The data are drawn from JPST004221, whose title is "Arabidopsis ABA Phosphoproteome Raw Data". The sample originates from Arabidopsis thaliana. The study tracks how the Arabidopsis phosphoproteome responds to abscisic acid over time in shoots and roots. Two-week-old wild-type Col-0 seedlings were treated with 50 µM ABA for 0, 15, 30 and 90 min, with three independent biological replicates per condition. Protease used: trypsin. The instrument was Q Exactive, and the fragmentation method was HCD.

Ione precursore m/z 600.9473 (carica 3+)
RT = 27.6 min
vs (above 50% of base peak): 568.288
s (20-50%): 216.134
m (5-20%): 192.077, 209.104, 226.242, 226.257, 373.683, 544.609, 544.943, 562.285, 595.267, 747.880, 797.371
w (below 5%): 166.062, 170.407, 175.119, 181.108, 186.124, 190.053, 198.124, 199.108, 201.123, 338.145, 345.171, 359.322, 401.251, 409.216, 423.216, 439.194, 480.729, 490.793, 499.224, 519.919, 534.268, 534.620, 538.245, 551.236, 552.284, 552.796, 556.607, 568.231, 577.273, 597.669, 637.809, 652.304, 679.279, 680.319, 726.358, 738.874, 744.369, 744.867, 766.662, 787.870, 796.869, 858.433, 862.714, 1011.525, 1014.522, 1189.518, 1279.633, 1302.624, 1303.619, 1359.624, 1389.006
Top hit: AHETLHGVDDNIGKS[Phospho]K, 99%
Calculated monoisotopic mass: 1799.8203 Da
Mass error: -0.2 ppm
Bond coverage: 13 of 15
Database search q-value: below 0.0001
Residues whose order the peaks leave open: A1-H2, S15-K16
Explained peaks: 181.108: a2 | 186.124: int GK | 209.104: b2 | 216.134: y2-98 | 338.145: b3 | 345.171: b6^2 | 373.683: b7^2 | 401.251: y4-98 | 409.216: int TLHG | 423.216: b8^2 | 439.194: b4 | 480.729: b9^2 | 499.224: y4 | 534.268: b5-18 | 538.245: b10^2 | 552.284: b5 | 568.288: prec-98^3 | 595.267: b11^2 | 680.319: b13^2 | 726.358: y6 | 744.369: b14^2 | 744.867: b14^2 isotope | 747.880: y14-98^2 | 787.870: y14-18^2 | 796.869: y14^2 | 797.371: y14^2 isotope | 858.433: y8-98 | 1014.522: y10-98 | 1189.518: b11 | 1302.624: b12 | 1303.619: b12 isotope | 1359.624: b13